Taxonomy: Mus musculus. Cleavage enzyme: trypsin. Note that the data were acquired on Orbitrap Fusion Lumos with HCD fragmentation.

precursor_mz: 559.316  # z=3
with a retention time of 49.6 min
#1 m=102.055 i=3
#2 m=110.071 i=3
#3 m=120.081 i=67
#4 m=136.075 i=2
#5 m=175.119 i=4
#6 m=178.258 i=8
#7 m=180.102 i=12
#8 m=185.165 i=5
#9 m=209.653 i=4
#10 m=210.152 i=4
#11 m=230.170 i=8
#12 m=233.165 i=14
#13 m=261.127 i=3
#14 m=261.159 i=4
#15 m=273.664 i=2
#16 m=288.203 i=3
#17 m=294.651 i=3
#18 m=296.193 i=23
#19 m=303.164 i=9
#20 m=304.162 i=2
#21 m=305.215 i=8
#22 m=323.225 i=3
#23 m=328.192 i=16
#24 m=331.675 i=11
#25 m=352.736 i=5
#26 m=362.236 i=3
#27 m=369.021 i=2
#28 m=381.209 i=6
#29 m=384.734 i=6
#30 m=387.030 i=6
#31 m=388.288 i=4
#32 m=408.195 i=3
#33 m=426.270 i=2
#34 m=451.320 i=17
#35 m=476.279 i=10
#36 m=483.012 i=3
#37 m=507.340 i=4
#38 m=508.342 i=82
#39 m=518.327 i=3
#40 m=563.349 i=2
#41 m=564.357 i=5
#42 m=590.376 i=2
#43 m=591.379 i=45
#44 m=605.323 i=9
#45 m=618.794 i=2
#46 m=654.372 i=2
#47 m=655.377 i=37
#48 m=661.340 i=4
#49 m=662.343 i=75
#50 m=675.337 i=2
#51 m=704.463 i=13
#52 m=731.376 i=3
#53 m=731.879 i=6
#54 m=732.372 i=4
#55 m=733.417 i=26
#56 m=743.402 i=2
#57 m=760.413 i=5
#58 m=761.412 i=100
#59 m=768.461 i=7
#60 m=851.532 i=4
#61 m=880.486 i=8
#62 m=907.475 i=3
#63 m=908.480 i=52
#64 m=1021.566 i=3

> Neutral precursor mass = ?
It is 1674.926 Da, since (m/z − 1.00728) × 3 gives that value.

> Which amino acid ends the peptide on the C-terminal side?
K (lysine).

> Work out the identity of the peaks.
  761.412 b5+
  508.342 y2+
  662.343 b4+
  120.081 F immonium
  908.480 b6+
  591.379 y3-CH4SO+
  655.377 y3+
  733.417 a5+
  296.193 y3-CH4SO++
  451.320 y1+
  328.192 y3++
  233.165 FI-CO internal
  704.463 y4-CH4SO+
  476.279 b2+
  605.323 b3+
  305.215 whole tag
  880.486 a6+
  768.461 y4+
  384.734 y4++
  352.736 y4-CH4SO++
  261.159 FI internal
  851.532 y5-CH4SO+
  261.127 IM(ox) internal
  1021.566 b7+
  408.195 FIM(ox) internal
  362.236 b1+
  102.055 E immonium
  743.402 b5-H2O+

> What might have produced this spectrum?
(tmtpro)-GNEGVFIM(ox)GK(tmtpro)
Confidence in the match: 99%
Also possible: nothing close

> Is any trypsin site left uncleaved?
No missed sites.

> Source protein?
Beta-sarcoglycan (Sgcb, P82349), residues 230 to 239 (not unique: other genes encoding it, 1).